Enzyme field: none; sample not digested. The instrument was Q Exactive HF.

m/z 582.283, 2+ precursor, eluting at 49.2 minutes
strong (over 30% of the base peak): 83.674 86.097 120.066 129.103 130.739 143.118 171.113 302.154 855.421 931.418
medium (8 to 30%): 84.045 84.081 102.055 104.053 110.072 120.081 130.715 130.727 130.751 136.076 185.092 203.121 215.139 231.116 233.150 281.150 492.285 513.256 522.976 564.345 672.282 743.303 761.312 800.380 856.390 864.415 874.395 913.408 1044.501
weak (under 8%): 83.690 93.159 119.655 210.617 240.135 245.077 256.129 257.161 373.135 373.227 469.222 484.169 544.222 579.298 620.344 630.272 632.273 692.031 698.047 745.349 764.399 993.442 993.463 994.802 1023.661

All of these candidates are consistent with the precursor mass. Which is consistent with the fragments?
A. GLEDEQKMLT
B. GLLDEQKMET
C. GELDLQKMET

A

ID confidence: 99%
Fragment matches: y1 (120.066); y2 (233.150); y4 (492.285); y5 (620.344); y7 (864.415); y8 (993.463); b2 (171.113); b5 (544.222); b6 (672.282); b7 (800.380); b8 (931.418); b9 (1044.501); y1-18 (102.055); y2-18 (215.139); b8-18 (913.408); a2 (143.118); internal ED (245.077); internal QK (257.161); internal DEQ (373.135); internal KML (373.227); immonium E-18 (84.045); immonium K-17 (84.081); immonium L/I (86.097); immonium M (104.053)